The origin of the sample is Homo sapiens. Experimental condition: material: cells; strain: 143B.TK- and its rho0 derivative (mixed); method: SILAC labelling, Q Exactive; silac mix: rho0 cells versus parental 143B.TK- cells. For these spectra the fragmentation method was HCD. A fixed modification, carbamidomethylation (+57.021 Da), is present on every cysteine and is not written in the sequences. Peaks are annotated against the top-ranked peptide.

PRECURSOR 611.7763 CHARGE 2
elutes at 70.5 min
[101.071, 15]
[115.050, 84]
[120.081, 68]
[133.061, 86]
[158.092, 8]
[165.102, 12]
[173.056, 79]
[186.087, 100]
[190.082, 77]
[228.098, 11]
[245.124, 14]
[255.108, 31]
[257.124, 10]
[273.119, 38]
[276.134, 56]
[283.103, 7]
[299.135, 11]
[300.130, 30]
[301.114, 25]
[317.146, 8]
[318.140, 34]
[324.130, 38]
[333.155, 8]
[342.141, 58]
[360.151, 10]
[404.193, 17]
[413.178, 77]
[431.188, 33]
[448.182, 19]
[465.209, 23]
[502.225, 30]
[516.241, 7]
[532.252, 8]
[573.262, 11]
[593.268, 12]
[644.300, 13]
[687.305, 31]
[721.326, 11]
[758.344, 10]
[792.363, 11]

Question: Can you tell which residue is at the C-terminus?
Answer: Asparagine [N].

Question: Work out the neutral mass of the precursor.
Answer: From (m/z − 1.00728) × 2 we get 1221.538 Da.

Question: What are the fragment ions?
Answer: y1 +N 133.061; y2 +G 190.082; y3 +Q 318.140; y4 +F 465.209; y6 +GA 593.268; y7 +Q 721.326; y8 +A 792.363; b1 +(carb)-A 115.050; b2 +A 186.087; b3 +S 273.119; b4 +S 360.151; b5 +A 431.188; b6 +A 502.225; b8 +QG 687.305; b9 +A 758.344; y2-NH3 173.056; y3-H2O 300.130; y3-NH3 301.114; y4-NH3 448.182; b3-H2O 255.108; b4-H2O 342.141; b5-H2O 413.178; a2 158.092; a3 245.124; internal-AQG 257.124; internal-FQ 276.134; internal-ASSA 317.146; internal-FQG 333.155; internal-QGAF 404.193; immonium Q 101.071; immonium F 120.081

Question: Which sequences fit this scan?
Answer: {"(carb)-AASSAAQGAFQGN": "99%"}

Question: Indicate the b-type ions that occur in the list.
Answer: b1, b2, b3, b4, b5, b6, b8 and b9.

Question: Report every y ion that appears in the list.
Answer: y1, y2, y3, y4, y6, y7 and y8.